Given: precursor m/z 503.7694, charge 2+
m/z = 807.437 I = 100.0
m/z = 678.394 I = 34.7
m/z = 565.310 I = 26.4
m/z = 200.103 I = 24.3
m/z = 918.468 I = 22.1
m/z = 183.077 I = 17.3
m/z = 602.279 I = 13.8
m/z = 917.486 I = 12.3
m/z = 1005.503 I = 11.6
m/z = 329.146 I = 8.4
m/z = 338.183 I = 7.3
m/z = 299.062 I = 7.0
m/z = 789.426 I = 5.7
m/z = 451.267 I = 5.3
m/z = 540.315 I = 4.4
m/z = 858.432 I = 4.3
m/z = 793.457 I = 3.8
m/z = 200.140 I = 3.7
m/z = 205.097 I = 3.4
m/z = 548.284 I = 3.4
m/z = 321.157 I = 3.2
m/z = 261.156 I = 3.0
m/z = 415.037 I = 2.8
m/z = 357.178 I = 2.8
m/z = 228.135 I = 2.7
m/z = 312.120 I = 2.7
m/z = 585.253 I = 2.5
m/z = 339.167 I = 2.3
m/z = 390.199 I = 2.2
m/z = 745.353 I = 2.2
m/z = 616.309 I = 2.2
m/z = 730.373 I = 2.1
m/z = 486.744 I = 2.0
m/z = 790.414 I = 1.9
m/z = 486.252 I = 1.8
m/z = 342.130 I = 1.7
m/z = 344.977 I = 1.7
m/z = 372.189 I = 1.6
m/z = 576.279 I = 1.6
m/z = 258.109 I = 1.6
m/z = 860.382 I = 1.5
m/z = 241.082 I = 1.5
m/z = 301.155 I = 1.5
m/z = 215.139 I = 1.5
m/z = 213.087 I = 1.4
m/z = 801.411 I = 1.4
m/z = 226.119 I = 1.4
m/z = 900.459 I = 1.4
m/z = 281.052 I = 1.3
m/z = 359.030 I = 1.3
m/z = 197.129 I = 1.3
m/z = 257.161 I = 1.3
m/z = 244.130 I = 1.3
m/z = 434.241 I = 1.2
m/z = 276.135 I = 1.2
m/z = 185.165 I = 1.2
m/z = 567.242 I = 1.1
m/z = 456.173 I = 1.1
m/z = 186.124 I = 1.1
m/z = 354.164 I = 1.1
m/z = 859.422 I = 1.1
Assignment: AQEINLYR
Posterior probability: 99%
Formula: C44H71N13O14
Precursor mass error: -0.1 ppm
Intensity explained: 74%
Backbone bonds with an ion: 5 of 7
Protein's organism: Saccharomyces cerevisiae
Order not shown by the fragments: A1-Q2, Y7-R8
Annotated peaks:
b2-NH3	183.077
b2	200.103
int(IN-CO)	200.140
int(IN)	228.135
int(QE)	258.109
a3	301.155
b3-NH3	312.120
y2-NH3	321.157
b3	329.146
y2	338.183
int(EIN-H2O)	339.167
int(EIN)	357.178
y3-NH3	434.241
y3	451.267
y4-NH3	548.284
y4	565.310
y5	678.394
y6-H2O	789.426
y6-NH3	790.414
y6	807.437
y7-H2O	917.486
y7-NH3	918.468

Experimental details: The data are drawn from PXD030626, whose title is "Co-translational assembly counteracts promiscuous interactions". The sample was taken from Saccharomyces cerevisiae. Conditions of this sample: material: affinity pull-down eluate. The digestion used trypsin. What were the spectra measured on? Orbitrap Fusion Lumos. The software merged each recognised isotope cluster into one peak at charge 1.